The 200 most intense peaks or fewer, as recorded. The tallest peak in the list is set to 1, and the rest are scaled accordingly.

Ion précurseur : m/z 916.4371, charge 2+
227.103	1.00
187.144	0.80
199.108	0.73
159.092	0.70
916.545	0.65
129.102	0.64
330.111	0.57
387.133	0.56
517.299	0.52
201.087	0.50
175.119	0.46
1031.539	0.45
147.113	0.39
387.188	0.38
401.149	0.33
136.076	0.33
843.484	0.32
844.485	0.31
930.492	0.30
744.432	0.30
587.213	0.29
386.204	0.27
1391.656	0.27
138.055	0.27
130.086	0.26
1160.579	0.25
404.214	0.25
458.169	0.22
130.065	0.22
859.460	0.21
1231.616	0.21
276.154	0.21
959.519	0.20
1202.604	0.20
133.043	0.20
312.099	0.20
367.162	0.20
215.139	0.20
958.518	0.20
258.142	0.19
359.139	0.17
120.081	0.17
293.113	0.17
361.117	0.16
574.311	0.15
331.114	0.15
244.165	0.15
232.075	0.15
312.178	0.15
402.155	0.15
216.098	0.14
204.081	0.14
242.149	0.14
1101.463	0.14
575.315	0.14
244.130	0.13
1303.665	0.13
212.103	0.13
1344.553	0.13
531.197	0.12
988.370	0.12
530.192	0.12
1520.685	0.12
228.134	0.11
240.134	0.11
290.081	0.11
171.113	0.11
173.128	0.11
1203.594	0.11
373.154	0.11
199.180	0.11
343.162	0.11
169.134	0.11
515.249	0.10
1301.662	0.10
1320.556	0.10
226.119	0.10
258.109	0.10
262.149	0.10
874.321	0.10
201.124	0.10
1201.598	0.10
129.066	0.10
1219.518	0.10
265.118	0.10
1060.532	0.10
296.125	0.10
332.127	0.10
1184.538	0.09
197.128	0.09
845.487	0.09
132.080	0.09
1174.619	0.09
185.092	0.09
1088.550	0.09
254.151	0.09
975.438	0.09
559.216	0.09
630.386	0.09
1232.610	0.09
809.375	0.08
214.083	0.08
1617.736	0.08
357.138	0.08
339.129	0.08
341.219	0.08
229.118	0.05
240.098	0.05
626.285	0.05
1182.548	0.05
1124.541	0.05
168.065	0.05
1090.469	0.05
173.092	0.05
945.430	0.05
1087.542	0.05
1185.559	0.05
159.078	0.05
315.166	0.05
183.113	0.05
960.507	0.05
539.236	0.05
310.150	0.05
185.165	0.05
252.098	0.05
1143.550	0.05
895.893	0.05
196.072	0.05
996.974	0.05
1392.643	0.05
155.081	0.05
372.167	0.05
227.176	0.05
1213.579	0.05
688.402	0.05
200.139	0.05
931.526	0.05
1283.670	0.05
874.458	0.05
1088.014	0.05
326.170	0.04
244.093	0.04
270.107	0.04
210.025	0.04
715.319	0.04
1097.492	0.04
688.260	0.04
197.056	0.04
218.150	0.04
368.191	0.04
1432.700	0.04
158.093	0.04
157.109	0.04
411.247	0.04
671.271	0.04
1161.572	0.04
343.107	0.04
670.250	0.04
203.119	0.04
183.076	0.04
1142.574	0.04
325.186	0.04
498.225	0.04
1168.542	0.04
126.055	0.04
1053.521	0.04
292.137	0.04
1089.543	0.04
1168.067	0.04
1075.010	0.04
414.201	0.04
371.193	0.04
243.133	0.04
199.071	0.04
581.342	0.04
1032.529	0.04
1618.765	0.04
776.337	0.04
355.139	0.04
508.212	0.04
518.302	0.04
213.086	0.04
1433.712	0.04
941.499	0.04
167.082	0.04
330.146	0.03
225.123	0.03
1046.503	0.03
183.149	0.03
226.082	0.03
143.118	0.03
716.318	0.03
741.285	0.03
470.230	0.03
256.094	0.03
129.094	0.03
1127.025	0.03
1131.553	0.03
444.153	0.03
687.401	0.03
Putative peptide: TLPEC[Carbamidomethyl]AETAN[Deamidated]NILQEK, probability 95%; or TLPEC[Carbamidomethyl]AETANN[Deamidated]ILQEK, probability 5%
Localization is not certain.
Modifications: carbamidomethylation on C5 and deamidation on N10
Elemental formula: C76H126N20O30S
Error: -4.0 ppm
Explained intensity: 33%
Backbone bonds with an ion: 14 of 15
Assignments (first sequence): y1-H2O = 129.102, y1-NH3 = 130.086, immonium C(cam) = 133.043, y1 = 147.113, a2 = 187.144, b2-H2O = 197.128, b2 = 215.139, y2-H2O = 258.142, y2 = 276.154, internal NIL = 341.219, internal EC[Carbamidomethyl]A-H2O = 343.107, internal N[Deamidated]NI = 343.162, internal EC[Carbamidomethyl]A = 361.117, internal LQE = 371.193, y3-H2O = 386.204, internal PEC[Carbamidomethyl] = 387.133, y3-NH3 = 387.188, y3 = 404.214, internal AN[Deamidated]NI = 414.201, internal PEC[Carbamidomethyl]A = 458.169, y4 = 517.299, y4 13C = 518.302, internal PEC[Carbamidomethyl]AE = 587.213, y5 = 630.386, internal PEC[Carbamidomethyl]AET = 688.260, y6 = 744.432, y14++ = 809.375, y7 = 859.460, y8 = 930.492, y9 = 1031.539, y10-H2O = 1142.574, y10-NH3 = 1143.550, y10 = 1160.579, y10 13C = 1161.572, y11 = 1231.616, y11 13C = 1232.610, y12 = 1391.656, y13 = 1520.685, y14 = 1617.736

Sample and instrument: The proteins were cleaved with trypsin. For these measurements the instrument was Q Exactive.